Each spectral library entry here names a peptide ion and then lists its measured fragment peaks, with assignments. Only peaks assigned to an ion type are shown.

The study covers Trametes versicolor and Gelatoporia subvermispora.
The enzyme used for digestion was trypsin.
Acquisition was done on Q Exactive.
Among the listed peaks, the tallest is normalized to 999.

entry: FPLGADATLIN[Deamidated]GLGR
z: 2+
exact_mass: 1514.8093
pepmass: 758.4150
mz_values: [120.081, 143.117, 158.093, 171.112, 175.119, 183.149, 211.144, 217.134, 232.140, 245.129, 268.165, 339.203, 340.202, 357.178, 358.214, 402.246, 415.235, 454.231, 500.250, 517.273, 601.302, 630.357, 684.883, 743.440, 844.491, 915.526, 1030.554, 1101.585, 1140.600, 1158.613, 1271.702]
intensity_values: [329, 27, 21, 81, 81, 347, 152, 436, 26, 374, 168, 108, 65, 24, 32, 999, 34, 112, 35, 411, 28, 142, 51, 99, 150, 234, 187, 62, 20, 447, 252]
assignment: ["immonium F", "internal LG-CO", "y1-NH3+", "internal LG", "y1+", "internal PL-CO", "internal PL", "a2+", "y2+", "b2+", "internal PLG", "internal PLGA", "b3-H2O+", "internal LGAD", "b3+", "y4+", "b4+", "internal PLGAD", "y5-NH3+", "y5+", "b6+", "y6+", "y14++", "y7+", "y8+", "y9+", "y10+", "y11+", "y12-H2O+", "y12+", "y13+"]
ID confidence: confident